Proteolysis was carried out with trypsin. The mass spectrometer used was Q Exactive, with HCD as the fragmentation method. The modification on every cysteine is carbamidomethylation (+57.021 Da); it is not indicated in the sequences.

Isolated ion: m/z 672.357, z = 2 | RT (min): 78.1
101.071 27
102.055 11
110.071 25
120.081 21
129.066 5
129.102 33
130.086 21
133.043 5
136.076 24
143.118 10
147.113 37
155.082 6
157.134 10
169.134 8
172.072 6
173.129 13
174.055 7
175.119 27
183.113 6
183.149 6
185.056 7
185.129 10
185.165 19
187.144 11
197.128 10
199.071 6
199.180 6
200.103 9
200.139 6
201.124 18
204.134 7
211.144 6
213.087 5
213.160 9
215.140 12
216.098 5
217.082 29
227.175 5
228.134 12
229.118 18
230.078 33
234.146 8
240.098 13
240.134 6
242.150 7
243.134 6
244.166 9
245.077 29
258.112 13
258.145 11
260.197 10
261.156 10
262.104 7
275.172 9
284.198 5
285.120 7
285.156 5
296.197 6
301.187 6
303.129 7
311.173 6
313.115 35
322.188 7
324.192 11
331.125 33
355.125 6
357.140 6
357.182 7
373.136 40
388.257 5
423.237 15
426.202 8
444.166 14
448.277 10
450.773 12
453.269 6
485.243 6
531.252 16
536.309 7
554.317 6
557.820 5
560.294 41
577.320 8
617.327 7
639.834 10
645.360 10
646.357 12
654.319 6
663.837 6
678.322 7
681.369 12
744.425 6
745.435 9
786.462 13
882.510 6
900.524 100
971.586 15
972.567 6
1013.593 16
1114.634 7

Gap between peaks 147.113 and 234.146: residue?
The residue mass of serine (S) is 87.032, which matches the gap of 87.033.

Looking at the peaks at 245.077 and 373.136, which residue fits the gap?
The gap comes to 128.059. The residue that fits is glutamine (Q), residue mass 128.059.

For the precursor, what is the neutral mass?
The calculation (m/z − 1.00728) × 2 returns 1342.699 Da.

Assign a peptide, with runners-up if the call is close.
DEQAPLLETISK
Probability correct: 0.95

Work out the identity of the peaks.
y5-NH3 560.294 | b3 373.136 | y1 147.113 | y1-H2O 129.102 | b2 245.077 | a2 217.082 | imm Q 101.071 | y1-NH3 130.086 | y9 971.586 | y7-NH3 786.462 | y8 2+ 450.773 | imm E 102.055 | y4 448.277 | internal-EQAP 426.202 | y2 234.146 | y5 577.320 | b3-H2O 355.125 | internal-PLLET 554.317 | parent-NH3 2+ 663.837 | internal-PLLE 453.269 | b6 654.319
Probably co-isolated: DNTINLIHTFR (2+, m/z 672.36): y1 175.119 | b2 230.078 | y2 322.188 | b3 331.125 | y3 423.237 | y8 1013.593 | y9 1114.634